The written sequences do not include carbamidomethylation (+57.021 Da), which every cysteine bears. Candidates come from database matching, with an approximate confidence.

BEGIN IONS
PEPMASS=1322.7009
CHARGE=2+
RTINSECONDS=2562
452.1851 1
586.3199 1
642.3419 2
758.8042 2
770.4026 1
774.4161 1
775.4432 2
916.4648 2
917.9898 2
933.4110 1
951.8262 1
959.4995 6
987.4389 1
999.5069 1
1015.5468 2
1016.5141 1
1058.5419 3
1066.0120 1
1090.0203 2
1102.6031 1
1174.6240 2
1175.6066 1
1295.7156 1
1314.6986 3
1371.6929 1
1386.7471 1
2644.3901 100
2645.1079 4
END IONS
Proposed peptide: ALISSSTQQVSQGVSLVGQTGEALQR
Certainty: 0.60
Could also be: none found
Identified fragments:
- 642.34: b7-18
- 770.40: b8-18
- 774.42: y7
- 916.46: b9
- 959.50: y9
- 1015.55: b10
- 1058.54: y10
- 1386.75: b14
- 2644.39: precursor

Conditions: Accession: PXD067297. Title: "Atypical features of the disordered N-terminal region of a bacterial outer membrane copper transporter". Biological source: Caulobacter vibrioides NA1000. Recorded for this sample: strain: NA1000; medium: PYE. Digested with trypsin. Source instrument: timsTOF Pro.